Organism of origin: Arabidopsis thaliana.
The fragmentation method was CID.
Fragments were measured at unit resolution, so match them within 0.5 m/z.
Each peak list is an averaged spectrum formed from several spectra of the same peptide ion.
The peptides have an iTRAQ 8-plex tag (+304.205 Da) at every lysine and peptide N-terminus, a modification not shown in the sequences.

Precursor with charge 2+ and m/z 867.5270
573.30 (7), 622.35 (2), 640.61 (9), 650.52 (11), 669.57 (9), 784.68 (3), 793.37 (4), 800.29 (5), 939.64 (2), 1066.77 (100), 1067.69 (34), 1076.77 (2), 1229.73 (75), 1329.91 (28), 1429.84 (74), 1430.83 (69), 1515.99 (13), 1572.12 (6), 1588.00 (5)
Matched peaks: 1066.77 y10, 1229.73 y11, 1067.69 y10 13C, 650.52 b3-H2O, 669.57 y6-NH3, 640.61 a3, 573.30 y5
Peptide call: TVYPLAVILSPTR
Probability: 0.90
Mods: only the fixed ones | Formula: C74[13C]7H136N19[15N]O21 | Monoisotopic mass: 1733.0394 Da | Share of listed intensity explained: 54% | Backbone bonds with an ion: 3 of 12 | Protein match: DEAD-box ATP-dependent RNA helicase 37 (RH37, Q84W89) | Residues: 235-247